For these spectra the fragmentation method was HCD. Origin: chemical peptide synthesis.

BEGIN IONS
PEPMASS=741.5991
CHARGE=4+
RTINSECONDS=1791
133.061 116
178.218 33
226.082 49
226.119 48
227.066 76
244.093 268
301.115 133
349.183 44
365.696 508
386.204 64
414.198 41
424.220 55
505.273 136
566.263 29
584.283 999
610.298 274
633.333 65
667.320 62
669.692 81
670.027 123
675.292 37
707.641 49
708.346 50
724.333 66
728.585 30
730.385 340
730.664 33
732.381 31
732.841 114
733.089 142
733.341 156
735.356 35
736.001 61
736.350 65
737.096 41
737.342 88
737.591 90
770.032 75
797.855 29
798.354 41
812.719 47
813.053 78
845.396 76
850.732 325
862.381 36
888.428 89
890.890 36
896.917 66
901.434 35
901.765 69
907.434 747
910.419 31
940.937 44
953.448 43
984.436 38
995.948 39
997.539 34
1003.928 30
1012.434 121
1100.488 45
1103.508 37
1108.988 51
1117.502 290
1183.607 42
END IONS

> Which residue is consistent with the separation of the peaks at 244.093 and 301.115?
The spacing of 57.022 matches glycine (G), whose residue mass is 57.021.

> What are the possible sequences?
DQGINQGQRSSGGGDHWGEGPLPQGVSSR
P(correct): 99%

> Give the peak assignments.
[(349.183, "y3 +SSR"), (505.273, "y5 +GV"), (633.333, "y6 +Q"), (730.385, "y7 +P"), (365.696, "y7++"), (997.539, "y10 +GPL"), (1183.607, "y12 +GE"), (896.917, "y18++"), (708.346, "y21+++ +RSS"), (770.032, "y23+++ +GQ"), (812.719, "y24+++ +Q"), (850.732, "y25+++ +N"), (888.428, "y26+++ +I"), (907.434, "y27+++ +G"), (244.093, "b2 +DQ"), (301.115, "b3 +G"), (414.198, "b4 +I"), (797.855, "b16++"), (890.890, "b17++ +W"), (1012.434, "b20++ +GEG"), (675.292, "b20+++"), (707.641, "b21+++ +P"), (1117.502, "b22++ +L"), (226.082, "b2-H2O"), (227.066, "b2-NH3"), (1003.928, "b20-NH3++"), (1108.988, "b22-NH3++"), (386.204, "a4"), (737.096, "precursor-H2O++++"), (737.342, "precursor-NH3++++"), (226.119, "int(PQ)"), (737.591, "precursor-NH3++++ isotope"), (798.354, "b16++ isotope"), (813.053, "y24+++ isotope")]

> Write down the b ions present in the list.
b2, b3, b4, b16, b17, b20, b21 and b22.

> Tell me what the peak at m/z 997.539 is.
Assignment for m/z 997.539: y10, i.e. the last 10 residues (GPLPQGVSSR), charge 1+.

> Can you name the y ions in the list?
y3, y5, y6, y7, y10, y12, y18, y21, y23, y24, y25, y26 and y27.

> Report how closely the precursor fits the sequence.
A theoretical m/z of 741.5989 puts the error at +0.2 ppm.